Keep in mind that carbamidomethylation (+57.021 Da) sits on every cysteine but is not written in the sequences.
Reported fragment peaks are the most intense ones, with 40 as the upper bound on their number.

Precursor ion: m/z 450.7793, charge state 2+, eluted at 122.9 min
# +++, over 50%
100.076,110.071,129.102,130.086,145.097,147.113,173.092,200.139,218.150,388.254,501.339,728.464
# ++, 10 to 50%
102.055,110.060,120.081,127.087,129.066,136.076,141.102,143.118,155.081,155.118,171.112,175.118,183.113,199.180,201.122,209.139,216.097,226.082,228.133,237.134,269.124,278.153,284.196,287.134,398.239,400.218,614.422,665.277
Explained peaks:
129.10 y1-H2O
130.09 y1-NH3
143.12 IG-CO internal
145.10 a2
147.11 y1
155.08 b2-H2O
171.11 IG internal
173.09 b2
200.14 y2-H2O
201.12 y2-NH3
216.10 TN internal
218.15 y2
228.13 NI internal
269.12 b3-H2O
284.20 IIG internal
287.13 b3
388.25 y4
398.24 NIIG internal
400.22 b4
501.34 y5
614.42 y6
728.46 y7
Proposed peptides:
#1 ATNIIGIAK, 0.99
Chemical formula: C40H73N11O12
Matched intensity: 68%
Bond coverage: 6 of 8
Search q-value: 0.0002
Neutral mass: 899.544 Da

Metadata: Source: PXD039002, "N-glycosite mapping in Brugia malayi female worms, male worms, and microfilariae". The sample under study is from Brugia malayi. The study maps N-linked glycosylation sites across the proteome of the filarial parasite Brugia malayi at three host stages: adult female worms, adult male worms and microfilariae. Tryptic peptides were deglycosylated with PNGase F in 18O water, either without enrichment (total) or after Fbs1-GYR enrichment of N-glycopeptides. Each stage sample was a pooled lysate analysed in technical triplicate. Sample details: material: whole worms; time: adult male; treatment: PNGase F deglycosylation in 18O water; extract: total tryptic peptides (no enrichment). The sample was digested using trypsin. Data were collected on Q Exactive.